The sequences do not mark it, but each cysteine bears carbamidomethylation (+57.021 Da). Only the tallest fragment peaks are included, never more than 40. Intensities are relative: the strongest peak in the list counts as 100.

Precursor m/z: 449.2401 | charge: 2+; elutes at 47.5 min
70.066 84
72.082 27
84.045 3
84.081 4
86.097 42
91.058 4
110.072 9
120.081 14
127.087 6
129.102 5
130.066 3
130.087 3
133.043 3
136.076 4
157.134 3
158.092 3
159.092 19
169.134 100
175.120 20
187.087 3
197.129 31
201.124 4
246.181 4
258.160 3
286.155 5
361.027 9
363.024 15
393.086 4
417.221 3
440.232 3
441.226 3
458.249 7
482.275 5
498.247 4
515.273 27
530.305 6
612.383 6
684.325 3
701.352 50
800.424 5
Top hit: PVWGPWR
Confidence: 99%
Chemical formula: C45H60N12O8 | Theoretical neutral mass: 896.4657 Da | Mass error: -0.1 ppm | Share of listed intensity explained: 71% | Cleavages seen: 5 of 6 | Source protein: Demethylmenaquinone methyltransferase (menG, Q0RRX2) | Protein positions: 214-220 | Species: Frankia alni | Neutral mass: 896.466 Da | Residues whose order the peaks leave open: P5-W6
Peak labels: [(169.13, "a_2"), (70.07, "Imm-P"), (701.35, "y_5"), (197.13, "b_2"), (72.08, "Imm-V"), (515.27, "y_4"), (175.12, "y_1"), (159.09, "Imm-W"), (458.25, "y_3"), (800.42, "y_6"), (286.16, "VW internal"), (498.25, "y_4-17"), (258.16, "VW-28 internal"), (441.23, "y_3-17"), (440.23, "b_4"), (684.33, "y_5-17"), (158.09, "y_1-17")]

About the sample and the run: Derived from Frankia alni ACN14a. Sample conditions: strain: ACN14a. The proteins had been digested by trypsin. The peptides were measured on Q Exactive.